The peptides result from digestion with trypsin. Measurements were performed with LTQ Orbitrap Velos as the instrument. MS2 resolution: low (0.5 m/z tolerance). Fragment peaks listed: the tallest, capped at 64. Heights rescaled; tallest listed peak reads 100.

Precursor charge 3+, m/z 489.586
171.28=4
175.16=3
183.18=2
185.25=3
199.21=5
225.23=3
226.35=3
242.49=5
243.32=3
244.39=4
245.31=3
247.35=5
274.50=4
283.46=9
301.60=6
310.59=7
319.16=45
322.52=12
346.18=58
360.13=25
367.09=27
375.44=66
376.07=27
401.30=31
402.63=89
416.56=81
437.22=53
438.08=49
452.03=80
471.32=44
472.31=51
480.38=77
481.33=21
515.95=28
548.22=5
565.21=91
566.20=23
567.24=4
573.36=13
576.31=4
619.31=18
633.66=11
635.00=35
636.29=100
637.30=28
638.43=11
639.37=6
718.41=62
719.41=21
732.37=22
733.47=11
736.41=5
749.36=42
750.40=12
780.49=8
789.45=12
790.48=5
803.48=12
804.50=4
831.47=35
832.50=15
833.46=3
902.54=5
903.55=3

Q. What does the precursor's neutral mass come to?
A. Neutral mass = 3 × (m/z − 1.00728) = 1465.736 Da.

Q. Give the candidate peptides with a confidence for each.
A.
* VVGHDPILAQDM[+15.9949]R (0.99)

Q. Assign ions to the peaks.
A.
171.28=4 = ?
175.16=3 = y1
183.18=2 = ?
185.25=3 = ?
199.21=5 = b2
225.23=3 = ?
226.35=3 = ?
242.49=5 = ?
243.32=3 = ?
244.39=4 = ?
245.31=3 = ?
247.35=5 = ?
274.50=4 = ?
283.46=9 = ?
301.60=6 = ?
310.59=7 = ?
319.16=45 = ?
322.52=12 = ?
346.18=58 = ?
360.13=25 = b7^2
367.09=27 = ?
375.44=66 = y6^2
376.07=27 = ?
401.30=31 = ?
402.63=89 = ?
416.56=81 = b8^2
437.22=53 = y3
438.08=49 = ?
452.03=80 = b9^2
471.32=44 = ?
472.31=51 = ?
480.38=77 = y8^2
481.33=21 = ?
515.95=28 = b10^2
548.22=5 = y4-NH3
565.21=91 = y4
566.20=23 = y4 isotope
567.24=4 = ?
573.36=13 = b11^2
576.31=4 = ?
619.31=18 = y5-NH3
633.66=11 = ?
635.00=35 = y11^2
636.29=100 = y5
637.30=28 = y5 isotope
638.43=11 = ?
639.37=6 = ?
718.41=62 = b7
719.41=21 = b7 isotope
732.37=22 = y6-NH3
733.47=11 = y6-NH3 isotope
736.41=5 = ?
749.36=42 = y6
750.40=12 = y6 isotope
780.49=8 = ?
789.45=12 = ?
790.48=5 = ?
803.48=12 = ?
804.50=4 = ?
831.47=35 = b8
832.50=15 = b8 isotope
833.46=3 = ?
902.54=5 = b9
903.55=3 = b9 isotope

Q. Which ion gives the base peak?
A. The peak at m/z 636.29 belongs to y5, i.e. the last 5 residues (AQDMR), charge 1+.

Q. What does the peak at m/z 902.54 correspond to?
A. Ion b9 is the peak at m/z 902.54: the first 9 residues (VVGHDPILA), charge 1+.